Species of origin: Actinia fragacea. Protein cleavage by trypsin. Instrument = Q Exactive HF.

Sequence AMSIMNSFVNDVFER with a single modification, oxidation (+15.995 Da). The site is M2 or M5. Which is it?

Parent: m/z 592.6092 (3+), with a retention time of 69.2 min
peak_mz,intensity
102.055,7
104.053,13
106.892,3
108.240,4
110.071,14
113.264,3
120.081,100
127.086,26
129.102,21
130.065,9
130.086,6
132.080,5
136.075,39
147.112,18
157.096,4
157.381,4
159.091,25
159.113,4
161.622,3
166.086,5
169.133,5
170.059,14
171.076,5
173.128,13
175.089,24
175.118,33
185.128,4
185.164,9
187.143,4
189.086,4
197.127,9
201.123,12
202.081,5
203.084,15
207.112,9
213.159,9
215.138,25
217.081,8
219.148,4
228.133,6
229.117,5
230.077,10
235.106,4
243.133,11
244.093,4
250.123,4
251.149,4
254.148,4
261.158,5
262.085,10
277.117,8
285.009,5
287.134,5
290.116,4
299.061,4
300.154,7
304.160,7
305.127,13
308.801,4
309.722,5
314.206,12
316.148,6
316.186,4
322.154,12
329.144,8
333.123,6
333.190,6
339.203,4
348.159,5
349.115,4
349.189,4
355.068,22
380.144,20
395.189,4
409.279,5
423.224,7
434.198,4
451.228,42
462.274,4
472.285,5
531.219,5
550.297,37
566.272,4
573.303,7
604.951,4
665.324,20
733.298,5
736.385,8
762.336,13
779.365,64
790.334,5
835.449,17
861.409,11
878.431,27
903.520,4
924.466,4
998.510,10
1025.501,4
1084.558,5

The site is M5: AMSIM[+15.9949]NSFVNDVFER. Modification at M5 explains b2 at 203.084 and b3 at 290.116; modification at M2 does not.

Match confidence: 99%
Annotation: immonium E at 102.055, immonium M at 104.053, immonium F at 120.081, a2 at 175.089, y1 at 175.118, b2 at 203.084, y2-17 at 287.134, b3 at 290.116, y2 at 304.160, internal-VND at 329.144, internal-SIM[+15.9949] at 348.159, internal-M[+15.9949]NS at 349.115, y3-17 at 434.198, y3 at 451.228, y4 at 550.297, y5 at 665.324, b7-18 at 733.298, y6-17 at 762.336, y6 at 779.365, y7-17 at 861.409, y7 at 878.431, y8 at 1025.501